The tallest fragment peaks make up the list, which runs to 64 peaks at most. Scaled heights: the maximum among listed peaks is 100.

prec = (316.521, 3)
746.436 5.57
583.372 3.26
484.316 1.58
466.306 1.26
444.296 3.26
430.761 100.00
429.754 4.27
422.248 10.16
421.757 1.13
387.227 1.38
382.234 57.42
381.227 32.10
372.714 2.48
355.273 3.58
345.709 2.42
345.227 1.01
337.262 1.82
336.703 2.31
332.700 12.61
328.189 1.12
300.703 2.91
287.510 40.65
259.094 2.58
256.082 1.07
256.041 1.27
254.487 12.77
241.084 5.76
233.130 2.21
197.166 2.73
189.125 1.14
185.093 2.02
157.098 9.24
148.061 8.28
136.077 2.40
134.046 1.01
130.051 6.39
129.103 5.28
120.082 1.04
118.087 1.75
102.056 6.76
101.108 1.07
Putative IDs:
* SPYRVRAV	99%
PTMs: none
Elemental formula: C42H70N14O11
Calculated mass: 946.5348 Da
Intensity explained: 66%
Backbone bonds with an ion: 7 of 7
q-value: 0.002
Protein match: Filamin-A (FLNA, P21333)
Taxon: Homo sapiens
Matched peaks: {"y1": 118.087, "y2": 189.125, "y3": 345.227, "y4": 444.296, "y5++": 300.703, "y6++": 382.234, "y7++": 430.761, "y7+++": 287.510, "b2": 185.093, "y5-NH3": 583.372, "y6-NH3": 746.436, "y7-NH3++": 422.248, "a2": 157.098, "Imm-Y": 136.077}

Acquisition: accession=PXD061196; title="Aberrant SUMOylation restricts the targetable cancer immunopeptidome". Organism: Homo sapiens. Sample conditions: strain: Karpas-1106P; material: cells (cell line); health: primary mediastinal large B-cell lymphoma; extract: HLA class-I bound peptides (W6/32 immunopurification). Sample preparation did not include digestion with a protease. Spectra from Q Exactive, fragmentation method HCD.